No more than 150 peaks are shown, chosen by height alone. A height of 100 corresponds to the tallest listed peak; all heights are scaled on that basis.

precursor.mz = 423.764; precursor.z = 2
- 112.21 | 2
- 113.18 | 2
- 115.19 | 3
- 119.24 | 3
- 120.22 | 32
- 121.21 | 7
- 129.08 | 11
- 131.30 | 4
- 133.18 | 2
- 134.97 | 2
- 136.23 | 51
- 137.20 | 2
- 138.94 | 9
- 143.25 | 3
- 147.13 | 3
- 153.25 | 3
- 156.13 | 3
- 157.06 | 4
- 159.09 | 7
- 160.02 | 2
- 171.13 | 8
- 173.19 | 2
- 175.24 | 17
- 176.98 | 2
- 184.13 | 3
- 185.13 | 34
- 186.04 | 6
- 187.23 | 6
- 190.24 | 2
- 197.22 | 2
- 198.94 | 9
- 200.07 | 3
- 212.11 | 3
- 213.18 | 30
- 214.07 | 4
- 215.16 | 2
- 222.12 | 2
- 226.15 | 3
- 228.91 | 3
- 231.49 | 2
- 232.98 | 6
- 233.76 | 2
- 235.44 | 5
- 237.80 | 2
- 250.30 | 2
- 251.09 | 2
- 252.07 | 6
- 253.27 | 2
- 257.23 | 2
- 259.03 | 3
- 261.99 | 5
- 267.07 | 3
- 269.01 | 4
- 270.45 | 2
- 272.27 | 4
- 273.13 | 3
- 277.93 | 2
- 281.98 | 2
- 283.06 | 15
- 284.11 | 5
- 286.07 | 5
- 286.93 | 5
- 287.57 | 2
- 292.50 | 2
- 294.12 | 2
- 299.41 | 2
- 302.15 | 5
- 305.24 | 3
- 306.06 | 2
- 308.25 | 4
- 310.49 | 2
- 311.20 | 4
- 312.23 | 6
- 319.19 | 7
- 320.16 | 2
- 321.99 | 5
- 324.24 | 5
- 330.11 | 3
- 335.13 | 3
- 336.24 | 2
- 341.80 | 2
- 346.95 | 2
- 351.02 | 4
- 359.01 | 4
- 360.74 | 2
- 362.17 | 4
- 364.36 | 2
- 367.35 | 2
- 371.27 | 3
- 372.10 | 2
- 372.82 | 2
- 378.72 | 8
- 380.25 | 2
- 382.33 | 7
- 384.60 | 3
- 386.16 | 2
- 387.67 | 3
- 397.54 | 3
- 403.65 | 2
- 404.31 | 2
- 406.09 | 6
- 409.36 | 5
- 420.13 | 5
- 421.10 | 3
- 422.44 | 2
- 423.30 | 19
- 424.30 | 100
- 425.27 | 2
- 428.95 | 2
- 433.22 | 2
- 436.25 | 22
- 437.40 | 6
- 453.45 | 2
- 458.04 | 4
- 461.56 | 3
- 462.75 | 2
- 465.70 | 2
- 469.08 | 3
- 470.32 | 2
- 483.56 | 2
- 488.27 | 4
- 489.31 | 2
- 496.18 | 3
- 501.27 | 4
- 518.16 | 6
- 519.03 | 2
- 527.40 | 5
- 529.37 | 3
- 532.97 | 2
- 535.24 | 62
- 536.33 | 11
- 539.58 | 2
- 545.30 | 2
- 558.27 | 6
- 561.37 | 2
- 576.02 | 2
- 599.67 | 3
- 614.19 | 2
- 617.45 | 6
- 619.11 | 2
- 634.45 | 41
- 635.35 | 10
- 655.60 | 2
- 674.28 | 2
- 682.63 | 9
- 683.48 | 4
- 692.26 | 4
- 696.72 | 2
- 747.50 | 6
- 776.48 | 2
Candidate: VLVVGFGR (very high, 99%)
Share of listed intensity explained: 31%
Bonds covered: 5 of 7
Neutral mass: 845.513 Da
Order taken from the database: G5-G7
Peak labels:
Imm-F 120.22
y1 175.24
a2 185.13
b2 213.18
b3 312.23
y4 436.25
y4 isotope 437.40
y5 535.24
y5 isotope 536.33
y6-NH3 617.45
y6 634.45
y6 isotope 635.35
y7 747.50

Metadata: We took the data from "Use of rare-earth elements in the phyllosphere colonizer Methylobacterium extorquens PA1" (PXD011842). Source organism: Methylorubrum extorquens PA1. Sample details: strain: PA1; material: bacterial cells; setting: in planta (Arabidopsis thaliana phyllosphere). Digestion enzyme: trypsin. Run on Orbitrap Fusion, fragmented with HCD. Fragment masses are of low resolution, good to about 0.5 m/z.